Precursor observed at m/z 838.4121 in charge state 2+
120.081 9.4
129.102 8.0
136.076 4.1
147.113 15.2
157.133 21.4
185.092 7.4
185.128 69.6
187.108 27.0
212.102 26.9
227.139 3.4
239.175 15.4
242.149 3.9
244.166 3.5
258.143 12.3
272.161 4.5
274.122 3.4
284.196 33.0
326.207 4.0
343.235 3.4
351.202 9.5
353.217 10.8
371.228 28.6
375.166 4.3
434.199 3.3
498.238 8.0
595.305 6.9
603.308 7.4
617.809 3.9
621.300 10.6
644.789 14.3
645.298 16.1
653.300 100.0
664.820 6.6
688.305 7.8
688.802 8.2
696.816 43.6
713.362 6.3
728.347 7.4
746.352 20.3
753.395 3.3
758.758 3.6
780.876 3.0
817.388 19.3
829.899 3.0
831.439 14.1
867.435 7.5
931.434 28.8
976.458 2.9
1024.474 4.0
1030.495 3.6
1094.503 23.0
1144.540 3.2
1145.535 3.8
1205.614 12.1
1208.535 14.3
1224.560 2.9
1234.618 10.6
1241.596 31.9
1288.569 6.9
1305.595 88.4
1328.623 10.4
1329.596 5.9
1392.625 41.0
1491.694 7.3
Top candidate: LAVSPNYNATFM(ox)GFK
How sure: 0.99
Formula: C77H114N18O22S; Calculated mass: 1674.8076 Da; Cleavages seen: 11 of 14; From protein: Zinc finger protein 518A (ZNF518A, Q6AHZ1); Measured neutral mass: 1674.810 Da; Order taken from the database: L1-A2, T10-F11, G13-F14
Annotated peaks:
- y1, 147.113
- y3, 351.202
- y4, 498.238
- y6, 746.352
- y7, 817.388
- y8, 931.434
- y9, 1094.503
- y10, 1208.535
- y11, 1305.595
- y11++, 653.300
- y12, 1392.625
- y12++, 696.816
- y13, 1491.694
- b2, 185.128
- b3, 284.196
- b4, 371.228
- y1-H2O, 129.102
- y7-CH4SO, 753.395
- y8-CH4SO, 867.435
- y9-CH4SO, 1030.495
- y10-CH4SO, 1144.540
- y11-CH4SO, 1241.596
- y11-NH3, 1288.569
- y11-CH4SO++, 621.300
- y11-NH3++, 644.789
- y12-CH4SO, 1328.623
- y12-CH4SO++, 664.820
- y12-NH3++, 688.305
- b4-H2O, 353.217
- a2, 157.133
- a4, 343.235
- precursor-NH3++, 829.899
- internal SP, 185.092
- internal VS, 187.108
- internal PN, 212.102
- internal AVS, 258.143
- internal PNY, 375.166
- immonium F, 120.081
- immonium Y, 136.076
- y12-NH3++ iso1, 688.802
- y10-CH4SO iso1, 1145.535

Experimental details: Material from Homo sapiens was analysed. Sample conditions: strain: U2OS; treatment: hydroxyurea; time: 2 h; extract: His10-SUMO-2 conjugate purification (denaturing). Proteolytic enzyme: trypsin. The technique used to fragment the peptides was HCD.